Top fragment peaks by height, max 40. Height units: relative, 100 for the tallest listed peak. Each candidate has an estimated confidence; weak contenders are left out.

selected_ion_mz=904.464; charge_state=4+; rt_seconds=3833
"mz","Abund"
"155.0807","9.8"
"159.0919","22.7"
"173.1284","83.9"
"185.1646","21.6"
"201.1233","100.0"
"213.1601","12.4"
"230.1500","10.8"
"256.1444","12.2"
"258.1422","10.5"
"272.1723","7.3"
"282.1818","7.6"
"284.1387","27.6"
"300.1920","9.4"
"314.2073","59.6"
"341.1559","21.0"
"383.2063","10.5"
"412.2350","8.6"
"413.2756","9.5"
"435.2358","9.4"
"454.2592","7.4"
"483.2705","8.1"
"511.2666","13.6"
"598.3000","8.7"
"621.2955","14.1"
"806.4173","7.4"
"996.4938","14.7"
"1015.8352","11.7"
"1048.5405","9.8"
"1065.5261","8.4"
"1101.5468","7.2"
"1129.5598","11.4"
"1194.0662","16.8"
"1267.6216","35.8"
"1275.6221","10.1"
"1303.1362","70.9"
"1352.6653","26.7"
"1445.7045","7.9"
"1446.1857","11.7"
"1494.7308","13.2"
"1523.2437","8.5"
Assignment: SIIVSAGPWVAFEQSNFRGEMFILEK[Carbamidomethyl]GEYPR (likely)
Measured neutral mass: 3613.827 Da
Ion assignments: b2+ = 201.1233; a2+ = 173.1284; y21++ = 1303.1362; b3+ = 314.2073; y20++ = 1267.6216; int(PW) = 284.1387; y22++ = 1352.6653; W immonium = 159.0919; int(IV-CO) = 185.1646; y19++ = 1194.0662; y24+++ = 996.4938; y5+ = 621.2955; int(IV) = 213.1601; int(PW-CO) = 256.1444; y18++ = 1129.5598; int(PWV) = 383.2063; b23-NH3++ = 1275.6221; int(GP) = 155.0807; y8+ = 1048.5405; b4+ = 413.2756; y3+ = 435.2358; int(IVS) = 300.1920; y17++ = 1065.5261; y23++ = 1445.7045; int(IVS-H2O) = 282.1818; y6+ = 806.4173; y2+ = 272.1723

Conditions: The material is from Homo sapiens. Recorded for this sample: material: lens fiber cells; extract: urea-insoluble fraction; lens region: outer nucleus. Digest: trypsin. Mass spectrometer Q Exactive, fragmentation HCD.